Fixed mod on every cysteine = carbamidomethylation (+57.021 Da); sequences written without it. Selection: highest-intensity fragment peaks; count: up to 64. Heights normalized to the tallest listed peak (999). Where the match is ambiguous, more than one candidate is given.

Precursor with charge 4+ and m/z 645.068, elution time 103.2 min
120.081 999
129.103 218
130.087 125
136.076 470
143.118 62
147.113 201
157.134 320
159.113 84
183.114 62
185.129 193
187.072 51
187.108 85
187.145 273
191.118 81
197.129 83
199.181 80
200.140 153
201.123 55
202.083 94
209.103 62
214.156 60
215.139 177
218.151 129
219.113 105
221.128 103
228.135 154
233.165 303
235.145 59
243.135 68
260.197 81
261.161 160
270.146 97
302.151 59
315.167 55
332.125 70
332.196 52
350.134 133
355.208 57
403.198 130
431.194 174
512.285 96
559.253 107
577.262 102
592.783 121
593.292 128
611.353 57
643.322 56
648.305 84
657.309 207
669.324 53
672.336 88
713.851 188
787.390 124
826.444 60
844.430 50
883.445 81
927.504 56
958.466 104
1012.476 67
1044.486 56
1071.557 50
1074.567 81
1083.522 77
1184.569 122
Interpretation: EGYVQISNIFLETAENEREHAK
Estimated probability: 99%
Mods: none
Elemental formula: C112H173N31O39
Theoretical neutral mass: 2576.2507 Da
Backbone bonds with an ion: 13 of 21
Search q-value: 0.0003
Annotation: imm F at 120.08, y1-H2O at 129.10, y1-NH3 at 130.09, imm Y at 136.08, y1 at 147.11, b2 at 187.07, y2-H2O at 200.14, y2-NH3 at 201.12, int(SN) at 202.08, int(HA) at 209.10, int(LE-CO) at 215.14, y2 at 218.15, int(VQ) at 228.14, int(IF-CO) at 233.17, int(LE) at 243.14, int(IF) at 261.16, int(ISN) at 315.17, b3-H2O at 332.13, b3 at 350.13, y3 at 355.21, b4-H2O at 431.19, b5-H2O at 559.25, b5 at 577.26, y10²⁺ at 592.78, y11-H2O²⁺ at 648.31, y11²⁺ at 657.31, b6-H2O at 672.34, y12²⁺ at 713.85, y13²⁺ at 787.39, y7 at 883.45, y8 at 1012.48, y9 at 1083.52, y10 at 1184.57

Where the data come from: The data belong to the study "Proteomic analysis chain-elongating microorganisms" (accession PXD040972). The sample: organism: Clostridium kluyveri-dominated enrichment culture; material: cell pellet; medium: mineral medium. Peptides were produced with trypsin as the protease. Run on Q Exactive, fragmented with HCD.